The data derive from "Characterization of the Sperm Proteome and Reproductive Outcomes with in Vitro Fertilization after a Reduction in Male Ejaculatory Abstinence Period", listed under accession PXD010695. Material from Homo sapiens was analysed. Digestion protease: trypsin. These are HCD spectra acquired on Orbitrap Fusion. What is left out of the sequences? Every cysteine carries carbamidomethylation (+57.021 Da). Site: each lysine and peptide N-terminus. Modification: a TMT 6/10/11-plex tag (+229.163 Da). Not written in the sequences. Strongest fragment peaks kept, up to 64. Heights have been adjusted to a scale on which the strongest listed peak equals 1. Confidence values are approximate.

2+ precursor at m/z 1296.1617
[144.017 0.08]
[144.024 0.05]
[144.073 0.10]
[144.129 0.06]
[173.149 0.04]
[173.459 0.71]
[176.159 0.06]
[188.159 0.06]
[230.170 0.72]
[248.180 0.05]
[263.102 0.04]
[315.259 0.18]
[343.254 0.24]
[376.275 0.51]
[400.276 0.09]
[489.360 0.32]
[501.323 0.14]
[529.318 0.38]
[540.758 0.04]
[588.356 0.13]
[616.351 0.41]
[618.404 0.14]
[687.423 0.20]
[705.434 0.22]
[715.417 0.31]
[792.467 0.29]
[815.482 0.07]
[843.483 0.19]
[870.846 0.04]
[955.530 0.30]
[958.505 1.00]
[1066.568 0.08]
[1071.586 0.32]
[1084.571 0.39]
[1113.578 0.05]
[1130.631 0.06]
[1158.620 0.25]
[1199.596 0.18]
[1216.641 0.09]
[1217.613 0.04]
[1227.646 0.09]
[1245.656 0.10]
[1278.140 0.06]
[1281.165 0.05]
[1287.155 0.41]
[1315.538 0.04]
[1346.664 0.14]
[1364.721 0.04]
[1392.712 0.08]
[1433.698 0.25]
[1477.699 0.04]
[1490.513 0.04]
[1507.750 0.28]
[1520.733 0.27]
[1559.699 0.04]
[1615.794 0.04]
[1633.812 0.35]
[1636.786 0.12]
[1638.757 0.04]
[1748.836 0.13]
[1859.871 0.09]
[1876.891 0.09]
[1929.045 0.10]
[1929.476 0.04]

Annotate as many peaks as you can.
y1 (376.275), y2 (489.360), y3 (618.404), y4 (705.434), y5 (792.467), y6 (955.530), y7 (1084.571), y8 (1199.596), y9 (1346.664), y10 (1433.698), y11 (1520.733), y12 (1633.812), y13 (1748.836), y14 (1876.891), b1 (343.254), b2 (400.276), b3 (529.318), b4 (616.351), b5 (715.417), b6 (843.483), b7 (958.505), b8 (1071.586), b9 (1158.620), b10 (1245.656), b11 (1392.712), b12 (1507.750), b13 (1636.786), y4-H2O (687.423), y7-H2O (1066.568), y12-H2O (1615.794), y14-NH3 (1859.871), b10-H2O (1227.646), a1 (315.259), a3 (501.323), a4 (588.356), a6 (815.482), a9 (1130.631), a11 (1364.721), precursor-H2O++ (1287.155), int FD (263.102), intact tag (230.170)

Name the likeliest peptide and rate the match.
{"LGESVQDLSSFDEYSSELK": 0.99}

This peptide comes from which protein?
V-type proton ATPase subunit H (ATP6V1H, Q9UI12), residues 342 to 360.

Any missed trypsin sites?
The peptide contains none.

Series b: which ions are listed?
b1, b2, b3, b4, b5, b6, b7, b8, b9, b10, b11, b12 and b13.

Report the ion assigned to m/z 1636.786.
Peak m/z 1636.786 -> b13: the first 13 residues (LGESVQDLSSFDE), charge 1+.